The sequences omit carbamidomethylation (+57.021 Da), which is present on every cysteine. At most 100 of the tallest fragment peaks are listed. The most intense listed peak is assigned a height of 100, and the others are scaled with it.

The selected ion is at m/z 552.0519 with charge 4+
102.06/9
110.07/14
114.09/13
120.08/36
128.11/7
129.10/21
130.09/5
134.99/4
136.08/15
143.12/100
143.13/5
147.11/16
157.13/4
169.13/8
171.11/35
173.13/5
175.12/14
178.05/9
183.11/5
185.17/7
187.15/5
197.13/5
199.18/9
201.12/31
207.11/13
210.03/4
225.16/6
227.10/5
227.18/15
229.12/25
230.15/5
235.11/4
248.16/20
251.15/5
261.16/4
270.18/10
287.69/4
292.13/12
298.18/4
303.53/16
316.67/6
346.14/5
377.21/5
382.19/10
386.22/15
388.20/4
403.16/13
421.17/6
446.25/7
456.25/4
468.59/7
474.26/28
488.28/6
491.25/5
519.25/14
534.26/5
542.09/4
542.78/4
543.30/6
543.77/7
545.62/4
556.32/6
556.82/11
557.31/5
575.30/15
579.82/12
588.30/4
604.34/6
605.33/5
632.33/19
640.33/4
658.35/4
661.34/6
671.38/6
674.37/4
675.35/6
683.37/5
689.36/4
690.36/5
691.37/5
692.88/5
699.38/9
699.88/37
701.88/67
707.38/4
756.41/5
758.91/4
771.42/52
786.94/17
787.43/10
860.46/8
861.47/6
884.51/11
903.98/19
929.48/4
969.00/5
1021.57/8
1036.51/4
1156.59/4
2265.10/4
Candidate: GLVESFGIPFHHIPVTPETK (firm)
Molecular formula: C104H157N25O28
Calculated mass: 2204.1630 Da
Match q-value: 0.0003
Peaks accounted for: 102.06 -> imm E, 110.07 -> imm H, 120.08 -> imm F, 129.10 -> y1-H2O, 130.09 -> y1-NH3, 143.12 -> a2, 147.11 -> y1, 169.13 -> PV-CO internal, 171.11 -> b2, 173.13 -> VT-CO internal, 183.11 -> VT-H2O internal, 197.13 -> PV internal, 201.12 -> VT internal, 207.11 -> SF-CO internal, 227.10 -> PE internal, 229.12 -> y4-NH3^2, 230.15 -> y2-H2O, 235.11 -> SF internal, 248.16 -> y2, 251.15 -> HI internal, 270.18 -> b3, 292.13 -> SFG internal, 298.18 -> PVT internal, 377.21 -> y7-H2O^2, 382.19 -> PFH internal, 386.22 -> y7^2, 421.17 -> ESFG internal, 456.25 -> y4-H2O, 474.26 -> y4, 519.25 -> PFHH internal, 575.30 -> y5, 579.82 -> y10^2, 632.33 -> PFHHI internal, 661.34 -> b12^2, 674.37 -> y6, 690.36 -> b7, 692.88 -> y12-H2O^2, 701.88 -> y12^2, 771.42 -> y7, 786.94 -> y14^2, 860.46 -> y15^2, 884.51 -> y8, 903.98 -> y16^2, 1021.57 -> y9

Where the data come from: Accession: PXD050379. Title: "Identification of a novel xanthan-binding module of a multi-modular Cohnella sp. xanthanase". Species of origin: Cohnella sp. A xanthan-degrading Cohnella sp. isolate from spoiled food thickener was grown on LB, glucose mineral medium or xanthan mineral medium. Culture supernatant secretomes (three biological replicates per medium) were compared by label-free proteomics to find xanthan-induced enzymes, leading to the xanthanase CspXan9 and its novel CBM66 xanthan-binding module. The sample: strain: 56 VKM B-36720; genome: JAZDQE000000000; material: culture supernatant (secretome); extract: in-gel tryptic digest. Proteolysis: trypsin. MS/MS on Q Exactive HF, fragmentation by HCD.